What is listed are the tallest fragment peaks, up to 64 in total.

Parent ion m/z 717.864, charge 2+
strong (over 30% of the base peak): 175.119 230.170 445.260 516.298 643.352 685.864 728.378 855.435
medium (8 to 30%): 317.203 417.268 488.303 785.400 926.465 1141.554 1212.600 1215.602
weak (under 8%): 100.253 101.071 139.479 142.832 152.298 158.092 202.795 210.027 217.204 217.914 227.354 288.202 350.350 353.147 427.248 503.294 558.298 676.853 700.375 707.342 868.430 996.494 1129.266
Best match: (tmt)-SQAPDGM(ox)QSLR
Certainty: 0.99
Monoisotopic mass: 1433.7136 Da
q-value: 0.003
Observed mass: 1433.713 Da
Matched peaks: immonium Q = 101.07; y1-NH3 = 158.09; y1 = 175.12; cleaved tag = 230.17; y2 = 288.20; b1 = 317.20; a2 = 417.27; b2-H2O = 427.25; b2 = 445.26; a3 = 488.30; y4 = 503.29; b3 = 516.30; y6-CH4SO = 643.35; precursor-CH4SO^2 = 685.86; y6 = 707.34; b5 = 728.38; b6 = 785.40; y8-CH4SO = 855.44; b7-CH4SO = 868.43; y9-CH4SO = 926.47; b8-CH4SO = 996.49

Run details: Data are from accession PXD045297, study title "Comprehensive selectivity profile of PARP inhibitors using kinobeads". The sample originates from Homo sapiens. Lysate mix (HEK293, K-562, placenta, HepG2) incubated with kinobeads and inhibitor dose series (30 uM start, 5-fold dilution); TMT labelled, no offline fractionation, Orbitrap LC-MS/MS. Experimental condition: material: lysate mix of HEK293, K-562, HepG2 cells and placenta; method: kinobeads pull-down, TMT labelled. The enzyme used for digestion was trypsin.